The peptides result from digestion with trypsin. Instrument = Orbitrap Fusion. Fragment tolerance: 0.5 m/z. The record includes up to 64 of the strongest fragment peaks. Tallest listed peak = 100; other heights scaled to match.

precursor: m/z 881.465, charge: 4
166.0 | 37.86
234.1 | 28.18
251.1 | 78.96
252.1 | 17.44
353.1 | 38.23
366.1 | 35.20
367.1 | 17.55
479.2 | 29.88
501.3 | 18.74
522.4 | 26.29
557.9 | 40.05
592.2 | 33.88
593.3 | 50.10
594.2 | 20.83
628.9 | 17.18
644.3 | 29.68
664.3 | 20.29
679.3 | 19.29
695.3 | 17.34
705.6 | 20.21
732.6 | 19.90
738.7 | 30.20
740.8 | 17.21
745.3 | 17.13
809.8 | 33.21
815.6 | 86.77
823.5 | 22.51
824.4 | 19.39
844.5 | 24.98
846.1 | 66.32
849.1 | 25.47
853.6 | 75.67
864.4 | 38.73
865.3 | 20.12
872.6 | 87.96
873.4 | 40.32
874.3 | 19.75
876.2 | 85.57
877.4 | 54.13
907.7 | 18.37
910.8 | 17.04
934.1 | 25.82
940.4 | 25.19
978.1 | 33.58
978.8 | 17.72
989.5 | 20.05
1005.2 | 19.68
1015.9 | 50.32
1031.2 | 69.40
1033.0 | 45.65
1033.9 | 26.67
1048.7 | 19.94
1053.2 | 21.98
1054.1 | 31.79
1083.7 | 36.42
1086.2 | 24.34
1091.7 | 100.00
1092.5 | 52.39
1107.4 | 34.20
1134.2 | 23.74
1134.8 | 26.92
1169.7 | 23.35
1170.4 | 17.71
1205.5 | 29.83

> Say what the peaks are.
740.8 (y12^2); 846.1 (y14^2); 940.4 (y16^2); 1033.0 (y18^2); 1083.7 (y19^2); 1134.2 (y20^2); 1169.7 (y21^2); 978.1 (y27^3); 1015.9 (y28^3); 1091.7 (y30^3); 251.1 (b2); 366.1 (b3); 479.2 (b4); 592.2 (b5); 679.3 (b6); 522.4 (b9^2); 557.9 (b10^2); 593.3 (b11^2); 628.9 (b12^2); 644.3 (b19^3); 1086.2 (b21^2); 809.8 (b23^3)

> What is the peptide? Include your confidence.
1. IHDLLSVQHAAATTGESTPIQQQQQQQRPALK (99%)

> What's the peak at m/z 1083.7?
m/z 1083.7 is labelled y19^2, which refers to the last 19 residues (TGESTPIQQQQQQQRPALK), charge 2+.